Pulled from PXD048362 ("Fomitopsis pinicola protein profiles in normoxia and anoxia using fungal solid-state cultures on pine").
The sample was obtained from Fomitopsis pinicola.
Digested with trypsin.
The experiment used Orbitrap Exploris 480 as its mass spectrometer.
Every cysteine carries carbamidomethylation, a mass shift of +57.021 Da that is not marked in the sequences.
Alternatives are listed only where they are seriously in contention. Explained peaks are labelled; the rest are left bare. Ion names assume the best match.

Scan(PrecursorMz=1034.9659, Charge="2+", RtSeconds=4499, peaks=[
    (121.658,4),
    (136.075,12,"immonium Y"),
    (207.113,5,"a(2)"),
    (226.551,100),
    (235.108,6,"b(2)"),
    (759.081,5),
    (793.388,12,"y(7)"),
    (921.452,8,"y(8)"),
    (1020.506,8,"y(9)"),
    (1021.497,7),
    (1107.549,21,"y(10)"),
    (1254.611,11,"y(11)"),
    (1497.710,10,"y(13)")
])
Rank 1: YASSYNEFSVQGDFEGLR
Estimated probability: 90%
Close rivals: none found
PTMs: none
Formula: C92H129N23O32
Calculated monoisotopic mass: 2067.9174 Da
Intensity explained: 45%
Bond coverage: 7 of 17
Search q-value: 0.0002
Observed mass: 2067.917 Da
Residues the ladder does not order: Y1-A2, S3-Y5, N6-E7, G12-R18